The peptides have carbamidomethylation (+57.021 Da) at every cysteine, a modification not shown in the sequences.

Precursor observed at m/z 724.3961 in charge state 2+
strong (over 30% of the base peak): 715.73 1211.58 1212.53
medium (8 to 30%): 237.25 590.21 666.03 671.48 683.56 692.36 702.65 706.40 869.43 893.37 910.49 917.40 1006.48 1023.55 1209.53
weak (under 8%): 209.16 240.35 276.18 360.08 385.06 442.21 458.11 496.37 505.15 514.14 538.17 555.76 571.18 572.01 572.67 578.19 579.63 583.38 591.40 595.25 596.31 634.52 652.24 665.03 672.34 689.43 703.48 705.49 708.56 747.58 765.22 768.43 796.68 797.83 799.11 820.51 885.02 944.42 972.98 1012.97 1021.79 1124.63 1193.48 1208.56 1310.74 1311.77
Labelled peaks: y2 = 240.35, y4 = 442.21, y6 = 683.56, y8 = 910.49, y9 = 1023.55, y10 = 1124.63, y11 = 1211.58, y12 = 1310.74, b2 = 237.25, b6 = 652.24, b7 = 765.22, b9 = 1006.48, b11 = 1208.56, a2 = 209.16, b8 or y8-17 = 893.37, parent-18^2 = 715.73, y11+i = 1212.53, y12+i = 1311.77
First choice: HVSTLNIQLSDSK(+6)
Confidence: 99%
Chemical formula: C55[13C]6H104N18O22 | Theoretical neutral mass: 1446.7774 Da | Mass error: +0.2 ppm | Explained intensity: 51% | Bonds covered: 9 of 12 | Organism: Mus musculus | Measured neutral mass: 1446.778 Da | Order taken from the database: Q8-L9, S10-D11, S12-K13

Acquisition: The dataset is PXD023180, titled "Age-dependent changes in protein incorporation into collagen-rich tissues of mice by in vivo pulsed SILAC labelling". The sample derives from Mus musculus. Sample details: treatment: pulsed SILAC heavy lysine diet. Protease for the digest: trypsin. Fragmentation | CID. Fragments were measured at unit resolution, so match them within 0.5 m/z.